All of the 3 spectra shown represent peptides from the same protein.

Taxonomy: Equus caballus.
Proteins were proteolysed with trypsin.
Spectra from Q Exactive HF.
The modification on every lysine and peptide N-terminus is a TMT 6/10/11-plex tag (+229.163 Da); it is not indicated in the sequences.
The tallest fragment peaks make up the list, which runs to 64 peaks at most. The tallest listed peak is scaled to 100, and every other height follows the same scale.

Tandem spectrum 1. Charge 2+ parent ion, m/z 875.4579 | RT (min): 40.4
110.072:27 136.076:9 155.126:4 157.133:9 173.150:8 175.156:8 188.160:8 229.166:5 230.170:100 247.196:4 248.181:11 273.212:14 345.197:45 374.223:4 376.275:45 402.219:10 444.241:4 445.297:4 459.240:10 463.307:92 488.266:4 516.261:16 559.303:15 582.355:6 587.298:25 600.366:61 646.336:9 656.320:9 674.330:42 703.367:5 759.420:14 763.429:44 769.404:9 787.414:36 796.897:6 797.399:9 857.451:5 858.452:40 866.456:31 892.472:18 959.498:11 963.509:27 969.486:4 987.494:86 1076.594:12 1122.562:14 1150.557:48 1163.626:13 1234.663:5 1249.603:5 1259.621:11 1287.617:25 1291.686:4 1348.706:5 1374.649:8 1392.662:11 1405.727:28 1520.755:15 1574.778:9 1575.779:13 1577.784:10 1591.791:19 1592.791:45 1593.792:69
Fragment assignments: intact tag 230.170, y2+ 463.307, b9+ 987.494, y3+ 600.366, b10+ 1150.557, y1+ 376.275, b1+ 345.197, y4+ 763.429, b6+ 674.330, b8+ 858.452, b7+ 787.414, prec-H2O++ 866.456, y12+ 1405.727, y6+ 963.509, imm H 110.072, b5+ 587.298, b11+ 1287.617, y5+ 892.472, b4+ 516.261, a5+ 559.303, a7+ 759.420, a10+ 1122.562, y8+ 1163.626, y7+ 1076.594, a11+ 1259.621, a9+ 959.498, b3+ 459.240, b2+ 402.219, b7-H2O+ 769.404, a6+ 646.336, b6-H2O+ 656.320, imm Y 136.076, b12+ 1374.649, y3-H2O+ 582.355, y9+ 1234.663, y12++ 703.367, y11+ 1348.706, y2-H2O+ 445.297, y10+ 1291.686, b9-H2O+ 969.486, a2+ 374.223, a4+ 488.266
Peptide candidates:
* DGGGASLAEYHSK 99%

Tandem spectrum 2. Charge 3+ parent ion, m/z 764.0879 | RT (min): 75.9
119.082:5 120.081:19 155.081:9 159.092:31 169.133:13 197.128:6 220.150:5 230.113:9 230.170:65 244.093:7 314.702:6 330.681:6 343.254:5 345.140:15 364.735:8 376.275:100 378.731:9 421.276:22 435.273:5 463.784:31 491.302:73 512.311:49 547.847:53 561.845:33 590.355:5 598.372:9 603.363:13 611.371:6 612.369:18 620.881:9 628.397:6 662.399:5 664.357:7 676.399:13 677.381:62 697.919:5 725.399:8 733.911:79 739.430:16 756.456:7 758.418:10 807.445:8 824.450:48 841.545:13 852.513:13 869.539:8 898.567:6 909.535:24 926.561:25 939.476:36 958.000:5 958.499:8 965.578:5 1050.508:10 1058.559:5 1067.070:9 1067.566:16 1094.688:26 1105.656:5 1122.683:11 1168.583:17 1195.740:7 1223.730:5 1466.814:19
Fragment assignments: y1+ 376.275, b11++ 733.911, y2+ 491.302, intact tag 230.170, y3+ 677.381, b7++ 512.311, y4+ 824.450, y5+ 939.476, b8++ 561.845, b6++ 463.784, imm W 159.092, a8+ 1094.688, b6+ 926.561, b6-NH3+ 909.535, b11+ 1466.814, imm F 120.081, b9++ 612.369, y7+ 1168.583, b4-NH3+ 739.430, int(TQD) 345.140, a5+ 841.545, b5-NH3+ 852.513, b9-H2O++ 603.363, b10++ 676.399, int(PV-CO) 169.133, b8+ 1122.683, prec-NH3+++ 758.418, y6-NH3+ 1050.508, int(GP) 155.081, int(TQ) 230.113, b4++ 378.731, b14++ iso1 958.499, b12++ 807.445, b5+ 869.539, b11-NH3++ 725.399, a9+ 1195.740, int(QD) 244.093, b4+ 756.456, int(PV) 197.128, y3-NH3++ 330.681, b3+ 628.397, b3++ 314.702, a6+ 898.567, b3-NH3+ 611.371, b1+ 343.254, b5++ 435.273, b14++ 958.000, b9+ 1223.730, b8-NH3+ 1105.656
Peptide candidates:
* LREQLGPVTQDFWDK 99%

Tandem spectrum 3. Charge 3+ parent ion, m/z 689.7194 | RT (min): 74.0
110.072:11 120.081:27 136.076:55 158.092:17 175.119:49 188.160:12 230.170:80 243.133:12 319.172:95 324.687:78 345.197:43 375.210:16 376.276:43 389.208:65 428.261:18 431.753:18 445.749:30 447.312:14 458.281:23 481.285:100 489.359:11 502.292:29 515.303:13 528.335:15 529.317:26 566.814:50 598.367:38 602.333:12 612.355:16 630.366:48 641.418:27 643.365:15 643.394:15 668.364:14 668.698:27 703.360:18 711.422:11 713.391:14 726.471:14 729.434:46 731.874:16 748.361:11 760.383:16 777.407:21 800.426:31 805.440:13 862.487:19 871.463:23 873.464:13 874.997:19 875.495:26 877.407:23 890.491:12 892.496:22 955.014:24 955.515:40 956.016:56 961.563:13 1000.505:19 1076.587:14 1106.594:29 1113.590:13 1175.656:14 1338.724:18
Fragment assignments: y7++ 481.285, y3+ 319.172, intact tag 230.170, imm Y 136.076, y1+ 175.119, b4+ 630.366, b5+ 729.434, b1+ 345.197, b8+ 1106.594, b3+ 529.317, b12++ iso1 875.495, b2+ 458.281, b6+ 892.496, b12++ 874.997, y10+ 1338.724, y1-NH3+ 158.092, b4-H2O+ 612.355, int(DAVK) 643.394, y8+ 1076.587, y9+ 1175.656, y13++ 805.440, y7+ 961.563, b5-H2O+ 711.422
Peptide candidates:
* DLATVYVDAVKDSGR 99%

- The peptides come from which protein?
  Apolipoprotein A-I (APOA1, A0A9L0RR06).

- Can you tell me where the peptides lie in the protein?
  DLATVYVDAVKDSGR (36-50), LREQLGPVTQDFWDK (83-97), DGGGASLAEYHSK (191-203).

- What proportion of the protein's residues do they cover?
  43 out of 251 residues (17%).